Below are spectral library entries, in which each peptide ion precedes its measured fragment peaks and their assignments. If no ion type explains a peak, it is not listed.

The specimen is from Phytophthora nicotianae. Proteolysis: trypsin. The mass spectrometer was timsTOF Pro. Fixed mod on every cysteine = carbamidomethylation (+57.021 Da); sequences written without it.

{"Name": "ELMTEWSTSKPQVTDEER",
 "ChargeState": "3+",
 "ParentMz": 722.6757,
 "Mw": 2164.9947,
 "mzs": [243.137, 374.178, 457.217, 551.284, 586.255, 604.271, 641.963, 649.281, 748.349, 837.389, 877.382, 962.449, 973.461, 1188.592, 1289.634, 1376.678, 1562.750, 1691.786, 1792.848, 1923.890],
 "intensities": [3, 2, 4, 2, 9, 7, 5, 4, 3, 3, 6, 3, 18, 6, 16, 59, 100, 37, 75, 56],
 "assignment": ["b2", "b3", "b4-H2O", "y9^2", "b5-H2O", "b5", "y16^3", "y5", "y6", "y14-H2O^2", "b7", "y16^2", "y8", "y10", "y11", "y12", "y13", "y14", "y15", "y16"]}
Estimated probability: 0.99